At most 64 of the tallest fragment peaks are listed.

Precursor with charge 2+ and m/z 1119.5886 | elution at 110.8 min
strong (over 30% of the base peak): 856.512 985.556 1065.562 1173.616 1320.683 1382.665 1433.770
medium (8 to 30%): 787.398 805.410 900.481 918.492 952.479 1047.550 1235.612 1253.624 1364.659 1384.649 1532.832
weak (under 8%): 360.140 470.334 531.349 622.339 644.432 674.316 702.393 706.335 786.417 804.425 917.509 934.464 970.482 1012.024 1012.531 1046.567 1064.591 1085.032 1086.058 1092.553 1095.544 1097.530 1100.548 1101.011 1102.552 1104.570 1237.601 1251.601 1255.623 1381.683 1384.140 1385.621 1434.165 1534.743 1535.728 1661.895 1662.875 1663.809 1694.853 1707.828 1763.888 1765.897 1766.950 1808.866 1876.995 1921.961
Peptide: LTYGAAQ[Deamidated]VLFGMEPDLTLLGK - 98%
Elemental formula: C103H164N22O31S; Explained intensity: 76%; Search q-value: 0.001
Peak assignments:
1173.616 y11
856.512 y8
985.556 y9
1320.683 y12
1382.665 b13
1433.770 y13
1065.562 b10
1047.550 b10-H2O
1253.624 b12
900.481 b9-H2O
918.492 b9
787.398 b8-H2O
805.410 b8
1235.612 b12-H2O
1364.659 b13-H2O
1532.832 y14
1104.570 b11-H2O
531.349 y5
644.432 y6
1921.961 b18
1808.866 b17
1012.531 y19++
1707.828 b16
1661.895 y15
706.335 b7

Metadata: The enzyme used for digestion was trypsin. Spectra were recorded on LTQ Orbitrap Velos using CID fragmentation.